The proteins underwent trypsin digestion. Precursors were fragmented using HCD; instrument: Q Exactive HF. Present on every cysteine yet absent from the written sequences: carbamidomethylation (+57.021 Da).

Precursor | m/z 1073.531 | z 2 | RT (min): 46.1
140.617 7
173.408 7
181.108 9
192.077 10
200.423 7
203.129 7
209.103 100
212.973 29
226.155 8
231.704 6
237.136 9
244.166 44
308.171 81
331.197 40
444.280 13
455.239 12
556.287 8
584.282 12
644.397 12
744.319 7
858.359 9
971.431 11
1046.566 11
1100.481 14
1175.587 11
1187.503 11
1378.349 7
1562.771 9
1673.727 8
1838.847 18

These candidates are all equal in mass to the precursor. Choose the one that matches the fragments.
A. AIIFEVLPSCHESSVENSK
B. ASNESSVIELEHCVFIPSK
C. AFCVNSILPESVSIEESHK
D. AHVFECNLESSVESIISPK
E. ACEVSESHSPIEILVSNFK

(D)
Matching b and y ions: 0 for A, 2 for B, 0 for C, 15 for D and 0 for E.

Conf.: 99%
Peak assignments: a(2) = 181.108; b(2) = 209.103; y(2)-18 = 226.155; internal-HV = 237.136; y(2) = 244.166; b(3) = 308.171; y(3) = 331.197; y(4) = 444.280; b(4) = 455.239; a(5) = 556.287; b(5) = 584.282; y(6) = 644.397; b(6) = 744.319; b(7) = 858.359; b(8) = 971.431; y(10) = 1046.566; b(9) = 1100.481; b(10) = 1187.503; y(14) = 1562.771